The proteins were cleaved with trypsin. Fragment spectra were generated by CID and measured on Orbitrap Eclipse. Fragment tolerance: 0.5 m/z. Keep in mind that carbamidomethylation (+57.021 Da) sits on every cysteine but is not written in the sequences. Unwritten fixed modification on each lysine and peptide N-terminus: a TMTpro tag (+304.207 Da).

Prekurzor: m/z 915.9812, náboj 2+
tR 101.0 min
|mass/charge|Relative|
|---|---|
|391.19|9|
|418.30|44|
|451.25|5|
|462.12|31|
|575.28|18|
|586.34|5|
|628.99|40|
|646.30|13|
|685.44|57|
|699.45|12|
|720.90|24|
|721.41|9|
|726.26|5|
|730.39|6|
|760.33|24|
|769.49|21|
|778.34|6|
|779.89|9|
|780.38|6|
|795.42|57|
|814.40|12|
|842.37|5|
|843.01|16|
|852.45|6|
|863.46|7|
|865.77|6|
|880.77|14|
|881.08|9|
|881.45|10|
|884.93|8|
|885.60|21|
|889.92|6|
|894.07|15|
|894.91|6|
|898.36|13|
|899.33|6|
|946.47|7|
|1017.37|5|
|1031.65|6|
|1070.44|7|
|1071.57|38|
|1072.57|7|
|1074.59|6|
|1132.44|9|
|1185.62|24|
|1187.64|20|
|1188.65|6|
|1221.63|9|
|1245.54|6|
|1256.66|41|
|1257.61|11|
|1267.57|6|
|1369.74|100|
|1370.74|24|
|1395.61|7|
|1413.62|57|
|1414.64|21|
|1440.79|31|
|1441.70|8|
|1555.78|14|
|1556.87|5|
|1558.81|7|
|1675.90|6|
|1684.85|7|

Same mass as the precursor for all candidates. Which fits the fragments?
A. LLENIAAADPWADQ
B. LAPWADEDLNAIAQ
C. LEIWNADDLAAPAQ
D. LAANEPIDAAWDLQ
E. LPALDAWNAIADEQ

It's E: LPALDAWNAIADEQ.

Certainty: 0.99
Assigned peaks: 391.19 (y_3), 418.30 (b_1), 462.12 (y_4), 575.28 (y_5), 586.34 (b_3), 646.30 (y_6), 699.45 (b_4), 760.33 (y_7), 814.40 (b_5), 885.60 (b_6), 946.47 (y_8), 1017.37 (y_9), 1071.57 (b_7), 1072.57 (b_7+i), 1132.44 (y_10), 1185.62 (b_8), 1245.54 (y_11), 1256.66 (b_9), 1257.61 (b_9+i), 1369.74 (b_10), 1370.74 (b_10+i), 1395.61 (y_13-H2O), 1413.62 (y_13), 1414.64 (y_13+i), 1440.79 (b_11), 1441.70 (b_11+i), 1555.78 (b_12), 1556.87 (b_12+i), 1684.85 (b_13)